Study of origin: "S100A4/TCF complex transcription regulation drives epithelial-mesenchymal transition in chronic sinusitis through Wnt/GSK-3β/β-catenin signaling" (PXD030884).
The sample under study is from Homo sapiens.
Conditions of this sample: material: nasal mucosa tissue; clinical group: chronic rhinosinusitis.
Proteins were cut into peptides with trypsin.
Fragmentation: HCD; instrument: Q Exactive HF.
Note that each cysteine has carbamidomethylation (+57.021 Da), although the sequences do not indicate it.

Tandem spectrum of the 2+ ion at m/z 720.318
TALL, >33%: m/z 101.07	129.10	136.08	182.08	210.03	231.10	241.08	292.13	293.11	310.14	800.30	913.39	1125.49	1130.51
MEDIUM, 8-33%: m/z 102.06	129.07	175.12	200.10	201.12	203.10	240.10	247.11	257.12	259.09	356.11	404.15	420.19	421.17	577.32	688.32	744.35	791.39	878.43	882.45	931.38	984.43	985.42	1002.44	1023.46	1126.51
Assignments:
292.13	y2-H2O
293.11	y2-NH3
101.07	imm(Q)
310.14	y2
182.08	y1
231.10	a2
913.39	b8-H2O
136.08	imm(Y)
800.30	b7-H2O
241.08	b2-H2O
200.10	int AQ
984.43	b9-H2O
356.11	b3-H2O
1002.44	b9
421.17	y3-NH3
420.19	y3-H2O
257.12	int QQ
259.09	b2
102.06	a1
Potential peptides:
* EEDSNKDLAQQY (0.90)
Molecular formula: C59H90N16O26
Theoretical neutral mass: 1438.6212 Da
Measured neutral mass: 1438.621 Da
Termini: one end was not made by the enzyme
Order taken from the database: D3-A9